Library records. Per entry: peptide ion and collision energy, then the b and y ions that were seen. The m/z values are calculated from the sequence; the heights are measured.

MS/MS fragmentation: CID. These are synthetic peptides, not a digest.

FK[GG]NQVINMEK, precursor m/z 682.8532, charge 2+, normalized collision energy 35
276.16	8	y2
390.21	24	b2
407.20	14	y3
422.74	1	b6^2
479.76	2	b7^2
488.25	3	y8^2
504.26	18	b3
521.24	51	y4
545.28	2	b8^2
609.32	16	y9^2
609.80	12	b9^2
632.32	8	b4
634.32	49	y5
731.38	21	b5
733.39	25	y6
844.47	36	b6
861.45	20	y7
958.51	16	b7
975.49	100	y8
1089.55	10	b8
1217.63	2	y9
1218.59	13	b9

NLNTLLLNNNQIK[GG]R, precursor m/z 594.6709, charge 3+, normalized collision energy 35
228.13	12	b2
342.18	2	b3
386.72	1	y5^2
417.26	3	y2
443.22	6	b4
500.77	9	y7^2
530.34	5	y3
556.31	11	b5
557.31	28	y8^2
613.85	26	y9^2
658.40	3	y4
669.39	5	b6
670.39	18	y10^2
720.92	35	y11^2
772.44	2	y5
777.94	100	y12^2
782.48	1	b7
804.45	1	b13^2
834.48	12	y13^2

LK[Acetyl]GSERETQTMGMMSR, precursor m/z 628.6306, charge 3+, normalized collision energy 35
284.20	13	b2
341.22	2	b3
393.19	5	y3
407.17	1	y7^2
421.72	1	b7^2
471.20	4	y8^2
472.25	4	b8^2
521.73	3	y9^2
524.23	4	y4
536.28	7	b9^2
557.29	1	b5
581.25	31	y5
586.80	8	b10^2
652.32	5	b11^2
664.30	3	y11^2
680.83	3	b12^2
712.29	11	y6
713.39	3	b6
728.82	2	y12^2
746.35	1	b13^2
772.34	7	y13^2
800.85	100	y14^2
811.87	2	b14^2
813.34	15	y7
842.44	3	b7
855.39	1	b15^2
885.90	13	y15^2
941.40	4	y8
943.48	3	b8
1071.54	2	b9

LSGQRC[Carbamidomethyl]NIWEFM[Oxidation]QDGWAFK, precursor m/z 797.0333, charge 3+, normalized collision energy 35
258.14	2	b3
271.66	3	b5^2
276.15	4	y4^2
294.18	26	y2
351.67	2	b6^2
362.18	2	y6^2
365.22	41	y3
386.20	6	b4
408.69	12	b7^2
426.21	5	y7^2
465.23	21	b8^2
499.72	16	y8^2
542.30	12	b5
551.30	15	y4
558.27	32	b9^2
573.26	68	y9^2
608.32	39	y5
622.80	47	b10^2
637.78	8	y10^2
696.33	41	b11^2
702.34	9	b6
723.35	62	y6
730.82	73	y11^2
769.85	100	b12^2
787.36	86	y12^2
816.38	13	b7
833.88	24	b13^2
844.38	5	y13^2
851.40	71	y7
891.39	25	b14^2
919.90	25	b15^2
924.40	15	y14^2
929.46	77	b8
998.44	46	y8
1002.45	11	y15^2
1012.94	87	b16^2
1048.46	63	b17^2
1066.48	7	y16^2
1094.99	21	y17^2
1115.54	35	b9
1121.99	85	b18^2
1138.50	9	y18^2
1145.51	72	y9
1244.58	41	b10
1274.55	48	y10
1391.65	9	b11
1460.63	21	y11

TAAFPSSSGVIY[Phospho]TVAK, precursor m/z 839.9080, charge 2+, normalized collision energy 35
244.13	3	b3
391.20	10	b4
418.27	2	y4
644.81	74	y12^2
661.30	8	y5
662.31	3	b7
718.35	57	y13^2
749.35	2	b8
753.87	14	y14^2
774.38	10	y6
806.37	1	b9
873.45	3	y7
905.44	3	b10
930.47	9	y8
1017.50	8	y9
1018.52	5	b11
1104.53	6	y10
1191.57	6	y11
1261.55	2	b12
1288.62	100	y12
1435.69	3	y13
1532.70	1	b15

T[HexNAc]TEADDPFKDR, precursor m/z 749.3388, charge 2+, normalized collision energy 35
290.15	3	y2
331.68	3	y5^2
406.18	2	b2
418.24	1	y3
482.23	15	y8^2
535.22	1	b3
546.75	18	y9^2
565.31	1	y4
597.28	7	y10^2
604.77	2	b9^2
606.26	1	b4
662.36	100	y5
721.29	23	b5
777.39	45	y6
836.32	8	b6
892.42	9	y7
963.45	12	y8
1092.50	11	y9
1208.53	1	b9
1323.56	15	b10